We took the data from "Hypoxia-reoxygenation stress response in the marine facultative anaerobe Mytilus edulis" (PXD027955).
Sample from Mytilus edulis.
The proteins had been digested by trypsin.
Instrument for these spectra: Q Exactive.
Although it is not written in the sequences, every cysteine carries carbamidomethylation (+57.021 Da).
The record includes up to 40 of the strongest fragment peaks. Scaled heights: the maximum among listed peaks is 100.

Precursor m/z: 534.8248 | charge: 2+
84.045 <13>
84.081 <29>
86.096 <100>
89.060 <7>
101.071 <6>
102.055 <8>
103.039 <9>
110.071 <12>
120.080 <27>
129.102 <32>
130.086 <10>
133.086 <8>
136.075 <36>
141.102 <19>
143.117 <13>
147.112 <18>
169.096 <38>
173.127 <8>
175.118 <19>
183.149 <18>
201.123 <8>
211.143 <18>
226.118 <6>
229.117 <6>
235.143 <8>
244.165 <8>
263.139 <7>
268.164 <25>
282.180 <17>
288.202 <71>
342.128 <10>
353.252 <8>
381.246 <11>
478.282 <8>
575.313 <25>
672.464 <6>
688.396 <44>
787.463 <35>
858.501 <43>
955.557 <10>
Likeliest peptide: LPAVLTADLR
Chance of being right: 0.99
Elemental formula: C48H85N13O14
Cleavages seen: 7 of 9
Measured neutral mass: 1067.635 Da
Order taken from the database: T6-D8
Peak labels: 175.118 (y1) | 288.202 (y2) | 575.313 (y5) | 688.396 (y6) | 787.463 (y7) | 858.501 (y8) | 955.557 (y9) | 478.282 (y9^2) | 211.143 (b2) | 282.180 (b3) | 381.246 (b4) | 183.149 (a2) | 353.252 (a4) | 141.102 (int. PA-CO) | 169.096 (int. PA) | 201.123 (int. DL-CO) | 229.117 (int. DL) | 268.164 (int. PAV) | 86.096 (imm L/I)